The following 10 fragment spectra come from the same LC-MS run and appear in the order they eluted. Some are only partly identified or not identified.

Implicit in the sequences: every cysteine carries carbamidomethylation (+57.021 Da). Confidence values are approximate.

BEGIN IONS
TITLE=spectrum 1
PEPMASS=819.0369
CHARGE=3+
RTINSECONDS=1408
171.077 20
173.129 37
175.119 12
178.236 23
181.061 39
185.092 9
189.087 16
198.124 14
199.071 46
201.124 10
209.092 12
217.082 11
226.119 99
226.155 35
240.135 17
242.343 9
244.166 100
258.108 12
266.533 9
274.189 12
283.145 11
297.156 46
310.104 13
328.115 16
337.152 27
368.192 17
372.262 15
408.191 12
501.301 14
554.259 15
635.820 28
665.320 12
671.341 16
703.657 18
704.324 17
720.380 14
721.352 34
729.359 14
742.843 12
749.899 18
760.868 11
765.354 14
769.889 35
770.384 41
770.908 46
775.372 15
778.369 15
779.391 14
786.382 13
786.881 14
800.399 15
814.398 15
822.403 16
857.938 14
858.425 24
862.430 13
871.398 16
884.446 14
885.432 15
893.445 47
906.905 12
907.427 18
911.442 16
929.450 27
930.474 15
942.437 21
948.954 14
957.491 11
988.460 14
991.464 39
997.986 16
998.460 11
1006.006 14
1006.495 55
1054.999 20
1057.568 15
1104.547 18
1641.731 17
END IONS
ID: ESEPQAAADATEVKES[Phospho]TEEKPK selected as M+1 (medium); alternatively ESEPQAAADATEVKEST[Phospho]EEKPK selected as M+1 (very low)
The peaks do not settle the modification site.
Peak identities for the leading candidate: a2 at 189.087, b2-H2O at 199.071, b2 at 217.082, y2-H2O at 226.155, y2 at 244.166, int AAD at 258.108, int PQA at 297.156, b3-H2O at 328.115, int PQAA at 368.192, y3 at 372.262, y4 at 501.301, int PQAAAD at 554.259, y12++ at 742.843, y13++ at 778.369, y14-H3PO4++ at 786.881, y7-H3PO4 at 800.399, y15-H3PO4++ at 822.403, y16-H3PO4++ at 857.938, y15++ at 871.398, y17-H3PO4++ at 893.445, y16++ at 906.905, y8-H3PO4 at 929.450, y17++ at 942.437, y18-H3PO4++ at 957.491, y19-H3PO4++ at 1006.006, y19++ at 1054.999, y9-H3PO4 at 1057.568

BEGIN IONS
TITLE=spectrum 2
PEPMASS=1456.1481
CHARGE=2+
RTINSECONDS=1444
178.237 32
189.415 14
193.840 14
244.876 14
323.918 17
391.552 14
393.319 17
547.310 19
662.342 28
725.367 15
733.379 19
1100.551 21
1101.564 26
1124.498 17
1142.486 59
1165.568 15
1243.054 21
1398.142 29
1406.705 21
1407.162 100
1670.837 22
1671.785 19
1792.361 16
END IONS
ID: KAEGAGTEEEGT[Phospho]PKESEPQAAADATEVK selected as M+1 (low); alternatively KAEGAGT[Phospho]EEEGTPKESEPQAAADATEVK selected as M+1 (very low)
The peaks do not settle the modification site.
Peak identities for the leading candidate: y5 at 547.310, y6 at 662.342, y7 at 733.379, y16 at 1670.837

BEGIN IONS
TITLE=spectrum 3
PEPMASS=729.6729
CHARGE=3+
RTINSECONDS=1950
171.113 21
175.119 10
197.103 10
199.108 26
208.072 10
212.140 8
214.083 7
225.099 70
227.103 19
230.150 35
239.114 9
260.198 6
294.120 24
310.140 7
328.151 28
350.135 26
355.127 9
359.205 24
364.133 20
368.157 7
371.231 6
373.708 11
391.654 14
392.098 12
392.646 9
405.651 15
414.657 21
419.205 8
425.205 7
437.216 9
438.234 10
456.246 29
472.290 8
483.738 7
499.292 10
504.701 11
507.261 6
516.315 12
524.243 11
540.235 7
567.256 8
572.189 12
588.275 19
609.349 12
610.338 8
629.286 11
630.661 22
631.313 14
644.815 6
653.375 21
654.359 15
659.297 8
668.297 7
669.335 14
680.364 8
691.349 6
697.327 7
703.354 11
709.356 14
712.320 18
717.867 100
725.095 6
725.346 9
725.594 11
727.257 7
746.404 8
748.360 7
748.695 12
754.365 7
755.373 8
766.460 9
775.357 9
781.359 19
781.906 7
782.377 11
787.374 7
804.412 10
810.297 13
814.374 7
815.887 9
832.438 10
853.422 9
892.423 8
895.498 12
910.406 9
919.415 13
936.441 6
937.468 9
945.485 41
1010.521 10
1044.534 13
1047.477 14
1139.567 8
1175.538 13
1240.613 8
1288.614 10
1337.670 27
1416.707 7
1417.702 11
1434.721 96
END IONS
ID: GSSRYSPSQNS[Phospho]PIHHIPSR (low); alternatively GSSRYS[Phospho]PSQNSPIHHIPSR (very low); alternatively GSSRYSPS[Phospho]QNSPIHHIPSR (very low); alternatively GSSRY[Phospho]SPSQNSPIHHIPSR (very low)
The peaks do not settle the modification site.
Peak identities for the leading candidate: y1 at 175.119, b3-H2O at 214.083, y3 at 359.205, y6++ at 373.708, y4 at 472.290, b11-H3PO4++ at 567.256, y5 at 609.349, y6 at 746.404, y13++ at 775.357

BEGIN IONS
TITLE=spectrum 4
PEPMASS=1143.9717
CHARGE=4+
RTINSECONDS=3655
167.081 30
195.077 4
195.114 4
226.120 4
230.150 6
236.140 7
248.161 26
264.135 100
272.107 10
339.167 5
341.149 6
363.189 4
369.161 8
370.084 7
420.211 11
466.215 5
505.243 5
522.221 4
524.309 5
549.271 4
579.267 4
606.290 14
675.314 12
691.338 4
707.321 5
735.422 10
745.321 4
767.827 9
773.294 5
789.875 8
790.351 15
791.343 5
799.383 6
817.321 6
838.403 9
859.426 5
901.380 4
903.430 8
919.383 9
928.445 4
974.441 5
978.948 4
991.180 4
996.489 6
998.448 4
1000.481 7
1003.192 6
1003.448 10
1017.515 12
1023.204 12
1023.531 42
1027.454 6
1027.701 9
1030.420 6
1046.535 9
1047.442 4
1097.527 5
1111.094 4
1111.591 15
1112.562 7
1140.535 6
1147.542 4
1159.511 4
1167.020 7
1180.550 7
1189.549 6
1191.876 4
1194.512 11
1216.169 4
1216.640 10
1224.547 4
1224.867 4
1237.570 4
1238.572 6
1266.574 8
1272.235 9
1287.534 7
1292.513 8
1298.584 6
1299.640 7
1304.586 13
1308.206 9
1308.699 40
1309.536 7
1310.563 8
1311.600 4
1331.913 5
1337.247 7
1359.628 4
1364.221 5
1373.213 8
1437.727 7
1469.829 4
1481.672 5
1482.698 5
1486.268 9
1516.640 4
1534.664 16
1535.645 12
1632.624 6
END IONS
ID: MAS[Phospho]PPPSGPPSAAHTPFHQS[Phospho]PVEEKSEPQDFQEDS[Phospho]WGDTK (low); alternatively MAS[Phospho]PPPSGPPSAAHT[Phospho]PFHQSPVEEKSEPQDFQEDS[Phospho]WGDTK (very low); alternatively MAS[Phospho]PPPSGPPS[Phospho]AAHTPFHQSPVEEKSEPQDFQEDS[Phospho]WGDTK (very low)
The peaks do not settle the modification site.
Peak identities for the leading candidate: y2-H2O at 230.150, y2 at 248.161, b3-H3PO4 at 272.107, int PPSG at 339.167, int PQD at 341.149, y3 at 363.189, b4-H3PO4 at 369.161, b3 at 370.084, y4 at 420.211, b5-H3PO4 at 466.215, y5 at 606.290, y6-H3PO4 at 675.314, b8-H3PO4 at 707.321, int PQDFQE at 745.321, y13-H3PO4++ at 767.827, y6 at 773.294, y8-H3PO4 at 919.383, y9-H3PO4 at 1047.442, y20-H3PO4++ at 1167.020, y10-H3PO4 at 1194.512, y11-H3PO4 at 1309.536, y13-H3PO4 at 1534.664, y13 at 1632.624

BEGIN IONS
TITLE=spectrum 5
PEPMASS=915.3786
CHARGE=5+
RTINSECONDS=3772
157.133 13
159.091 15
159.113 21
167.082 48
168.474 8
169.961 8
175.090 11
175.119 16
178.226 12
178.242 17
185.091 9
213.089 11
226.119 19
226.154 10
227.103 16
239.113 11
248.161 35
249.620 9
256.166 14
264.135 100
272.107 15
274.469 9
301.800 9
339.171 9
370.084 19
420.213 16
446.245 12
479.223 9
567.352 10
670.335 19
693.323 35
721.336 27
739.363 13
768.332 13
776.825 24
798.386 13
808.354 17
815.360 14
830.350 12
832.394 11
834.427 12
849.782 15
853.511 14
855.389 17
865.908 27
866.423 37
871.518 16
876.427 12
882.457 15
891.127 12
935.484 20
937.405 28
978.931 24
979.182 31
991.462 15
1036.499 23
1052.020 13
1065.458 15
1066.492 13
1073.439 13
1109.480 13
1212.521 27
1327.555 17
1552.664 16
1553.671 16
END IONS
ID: MAS[Phospho]PPPSGPPSAAHT[Phospho]PFHQS[Phospho]PVEEKSEPQDFQEDSWGDTK (very low); alternatively MAS[Phospho]PPPSGPPSAAHTPFHQS[Phospho]PVEEKS[Phospho]EPQDFQEDSWGDTK (very low); alternatively MAS[Phospho]PPPS[Phospho]GPPSAAHTPFHQS[Phospho]PVEEKSEPQDFQEDSWGDTK (very low); alternatively MAS[Phospho]PPPSGPPS[Phospho]AAHTPFHQS[Phospho]PVEEKSEPQDFQEDSWGDTK (very low)
The peaks do not settle the modification site.
Peak identities for the leading candidate: immonium W at 159.091, a2 at 175.090, y2 at 248.161, b3-H3PO4 at 272.107, int PPSG at 339.171, b3 at 370.084, y4 at 420.213, y6 at 693.323, y13-NH3++ at 768.332, y13++ at 776.825, y7 at 808.354, y8 at 937.405, y9 at 1065.458, y10 at 1212.521, y11 at 1327.555, y13 at 1552.664, y13 iso1 at 1553.671

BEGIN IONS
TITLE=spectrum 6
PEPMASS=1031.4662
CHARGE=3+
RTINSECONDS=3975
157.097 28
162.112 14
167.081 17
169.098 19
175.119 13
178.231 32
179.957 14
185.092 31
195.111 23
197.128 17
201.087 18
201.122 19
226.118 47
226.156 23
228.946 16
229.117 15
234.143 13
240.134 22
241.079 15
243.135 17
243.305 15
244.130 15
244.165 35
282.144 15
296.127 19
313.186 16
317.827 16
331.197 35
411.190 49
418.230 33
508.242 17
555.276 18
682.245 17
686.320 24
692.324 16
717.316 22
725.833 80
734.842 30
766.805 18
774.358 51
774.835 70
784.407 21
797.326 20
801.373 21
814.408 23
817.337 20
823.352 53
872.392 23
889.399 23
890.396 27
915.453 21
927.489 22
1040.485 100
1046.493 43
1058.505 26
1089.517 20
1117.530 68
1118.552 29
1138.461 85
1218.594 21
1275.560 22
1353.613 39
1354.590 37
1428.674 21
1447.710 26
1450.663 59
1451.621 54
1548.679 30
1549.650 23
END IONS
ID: KTPQSLEMMAIESPPPSEPAAAECQS[Phospho]PK selected as M+1 (fairly high)
Peak identities: y3-H3PO4++ at 157.097, int SP-H2O at 167.081, int PA at 169.098, int SP at 185.092, int PP at 195.111, int AE at 201.087, int SL at 201.122, int PQ at 226.118, y2-H2O at 226.156, int PAA at 240.134, int LE at 243.135, y2 at 244.165, int SPP at 282.144, y3-H3PO4 at 313.186, int ESPP at 411.190, int PPPSE at 508.242, int PQSLE at 555.276, int PQSLEM at 686.320, y14-H3PO4++ at 725.833, y15-H3PO4++ at 774.358, y14++ at 774.835, b7 at 784.407, y15++ at 823.352, y8-H3PO4 at 872.392, b8 at 915.453, y10-H3PO4 at 1040.485, b9 at 1046.493, b10 at 1117.530, y10 at 1138.461, y23++ at 1275.560, y13-H3PO4 at 1353.613, b13-H2O at 1428.674, y14-H3PO4 at 1450.663

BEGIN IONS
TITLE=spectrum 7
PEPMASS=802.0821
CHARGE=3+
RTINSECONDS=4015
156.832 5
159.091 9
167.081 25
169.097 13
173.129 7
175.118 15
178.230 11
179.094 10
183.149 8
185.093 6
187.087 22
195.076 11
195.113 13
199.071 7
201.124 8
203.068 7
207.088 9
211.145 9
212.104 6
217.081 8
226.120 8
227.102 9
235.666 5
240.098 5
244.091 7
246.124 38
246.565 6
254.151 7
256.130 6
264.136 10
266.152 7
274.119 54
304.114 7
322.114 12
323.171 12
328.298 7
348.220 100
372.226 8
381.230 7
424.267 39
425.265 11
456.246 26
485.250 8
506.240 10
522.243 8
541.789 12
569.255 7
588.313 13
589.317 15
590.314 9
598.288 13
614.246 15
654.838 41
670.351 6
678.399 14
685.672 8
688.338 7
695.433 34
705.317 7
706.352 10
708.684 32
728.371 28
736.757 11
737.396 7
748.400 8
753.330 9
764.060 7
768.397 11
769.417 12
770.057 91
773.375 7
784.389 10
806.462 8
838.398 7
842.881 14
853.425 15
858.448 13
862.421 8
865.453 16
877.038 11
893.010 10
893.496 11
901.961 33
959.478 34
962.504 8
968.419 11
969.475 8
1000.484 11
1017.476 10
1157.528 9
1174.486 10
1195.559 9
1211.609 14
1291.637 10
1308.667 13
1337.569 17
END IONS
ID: unknown

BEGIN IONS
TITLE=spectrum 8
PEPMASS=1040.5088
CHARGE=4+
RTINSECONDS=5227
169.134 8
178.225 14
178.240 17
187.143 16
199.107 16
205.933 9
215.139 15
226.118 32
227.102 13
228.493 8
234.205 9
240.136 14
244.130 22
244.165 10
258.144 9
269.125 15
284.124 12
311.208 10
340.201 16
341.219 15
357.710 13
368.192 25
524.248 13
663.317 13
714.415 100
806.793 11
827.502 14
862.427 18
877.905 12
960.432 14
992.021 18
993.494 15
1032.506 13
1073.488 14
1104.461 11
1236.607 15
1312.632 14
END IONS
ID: AATITGTLSRISLNDDEEEKGTNPEGLS[Phospho]YSTLPGNVISK selected as M+1 (very low); alternatively AATITGTLSRISLNDDEEEKGTNPEGLSYS[Phospho]TLPGNVISK selected as M+1 (very low); alternatively AATITGTLSRIS[Phospho]LNDDEEEKGTNPEGLSYSTLPGNVISK selected as M+1 (very low); alternatively AATITGTLSRISLNDDEEEKGTNPEGLSY[Phospho]STLPGNVISK selected as M+1 (very low)
The peaks do not settle the modification site.
Peak identities for the leading candidate: y4-NH3++ at 215.139, b3-H2O at 226.118, b3 at 244.130, int PGN at 269.125, int PEG at 284.124, y7++ at 357.710, int PGNV at 368.192, y7 at 714.415, y8 at 827.502, y16-H2O++ at 862.427

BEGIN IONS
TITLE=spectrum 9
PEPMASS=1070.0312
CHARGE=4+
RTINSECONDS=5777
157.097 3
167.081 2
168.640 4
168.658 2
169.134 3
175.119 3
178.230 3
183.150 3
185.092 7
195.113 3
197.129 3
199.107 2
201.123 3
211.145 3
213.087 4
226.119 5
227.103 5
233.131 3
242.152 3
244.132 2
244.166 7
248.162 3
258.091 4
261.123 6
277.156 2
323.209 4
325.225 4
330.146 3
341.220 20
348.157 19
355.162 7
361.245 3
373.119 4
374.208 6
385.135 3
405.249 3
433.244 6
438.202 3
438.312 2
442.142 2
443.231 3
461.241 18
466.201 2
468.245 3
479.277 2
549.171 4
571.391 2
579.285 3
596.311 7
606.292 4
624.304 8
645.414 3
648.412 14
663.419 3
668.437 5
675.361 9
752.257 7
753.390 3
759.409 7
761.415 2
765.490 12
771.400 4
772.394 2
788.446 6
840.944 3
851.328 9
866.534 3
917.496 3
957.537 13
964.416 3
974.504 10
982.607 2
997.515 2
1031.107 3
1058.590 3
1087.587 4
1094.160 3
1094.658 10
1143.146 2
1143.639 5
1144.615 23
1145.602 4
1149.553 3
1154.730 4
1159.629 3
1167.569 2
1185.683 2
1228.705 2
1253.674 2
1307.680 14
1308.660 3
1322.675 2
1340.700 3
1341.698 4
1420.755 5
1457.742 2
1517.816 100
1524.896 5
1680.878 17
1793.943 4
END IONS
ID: SQS[Phospho]PS[Phospho]PPPLPEDLEKAPVVLQPEQIVSEEETPPPLLTK selected as M+1 (low); alternatively S[Phospho]QSPS[Phospho]PPPLPEDLEKAPVVLQPEQIVSEEETPPPLLTK selected as M+1 (very low); alternatively S[Phospho]QS[Phospho]PSPPPLPEDLEKAPVVLQPEQIVSEEETPPPLLTK selected as M+1 (very low)
The peaks do not settle the modification site.
Peak identities for the leading candidate: y2 at 248.162, y3 at 361.245, b5-H3PO4 at 549.171, y5 at 571.391, y6 at 668.437, y7 at 765.490, y15++ at 840.944, y8 at 866.534, y11 at 1253.674, y12-H2O at 1322.675, y12 at 1340.700, y12 iso1 at 1341.698, y15 at 1680.878

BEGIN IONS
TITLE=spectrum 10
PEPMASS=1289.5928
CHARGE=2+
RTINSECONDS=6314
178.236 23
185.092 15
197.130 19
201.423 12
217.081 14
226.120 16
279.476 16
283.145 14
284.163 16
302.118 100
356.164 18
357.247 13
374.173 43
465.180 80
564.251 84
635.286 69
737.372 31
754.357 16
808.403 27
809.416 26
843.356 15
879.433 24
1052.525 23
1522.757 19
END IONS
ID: [Formyl]-LCYVALDFEQEMATAASSSSLEK (low)
Peak identities: b2 at 302.118, b3 at 465.180, b4 at 564.251, b5 at 635.286, y7 at 737.372, y8 at 808.403, y9 at 879.433

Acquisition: The material is from Mus musculus. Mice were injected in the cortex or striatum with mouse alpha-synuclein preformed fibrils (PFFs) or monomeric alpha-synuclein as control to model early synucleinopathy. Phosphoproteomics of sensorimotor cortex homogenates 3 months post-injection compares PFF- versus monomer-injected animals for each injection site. The protein sample was treated with trypsin for digestion. Setup: Orbitrap Fusion Lumos, HCD.